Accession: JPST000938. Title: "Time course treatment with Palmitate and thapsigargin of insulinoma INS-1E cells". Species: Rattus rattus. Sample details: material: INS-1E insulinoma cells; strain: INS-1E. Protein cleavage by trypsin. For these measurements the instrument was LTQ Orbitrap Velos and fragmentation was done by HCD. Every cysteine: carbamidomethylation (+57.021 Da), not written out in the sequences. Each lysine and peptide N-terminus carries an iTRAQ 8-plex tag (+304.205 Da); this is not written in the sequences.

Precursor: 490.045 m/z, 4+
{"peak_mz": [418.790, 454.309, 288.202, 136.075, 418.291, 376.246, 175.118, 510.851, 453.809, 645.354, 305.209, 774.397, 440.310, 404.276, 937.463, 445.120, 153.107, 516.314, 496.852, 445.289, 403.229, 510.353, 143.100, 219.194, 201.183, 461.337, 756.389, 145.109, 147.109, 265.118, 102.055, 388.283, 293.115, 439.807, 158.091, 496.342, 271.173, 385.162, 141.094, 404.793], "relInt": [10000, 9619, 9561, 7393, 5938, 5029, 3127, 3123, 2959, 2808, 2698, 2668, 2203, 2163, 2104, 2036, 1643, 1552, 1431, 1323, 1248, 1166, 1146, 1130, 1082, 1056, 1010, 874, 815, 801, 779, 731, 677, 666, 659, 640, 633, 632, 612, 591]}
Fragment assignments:
175.118 y1 +R
288.202 y2 +L
403.229 y3 +D
516.314 y4 +L
645.354 y5 +E
774.397 y6 +E
937.463 y7 +Y
404.276 b1 +V
418.790 b2^2 +K
454.309 b3^2 +A
510.851 b4^2 +L
158.091 y1-NH3
271.173 y2-NH3
756.389 y6-H2O
265.118 YE-CO internal
293.115 YE internal
102.055 immonium E
136.075 immonium Y
305.209 cleaved tag
Top candidate: VKALYEELDLR, 0.99
Mods: only the fixed ones
Bond coverage: 10 of 10
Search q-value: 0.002
Order not shown by the fragments: none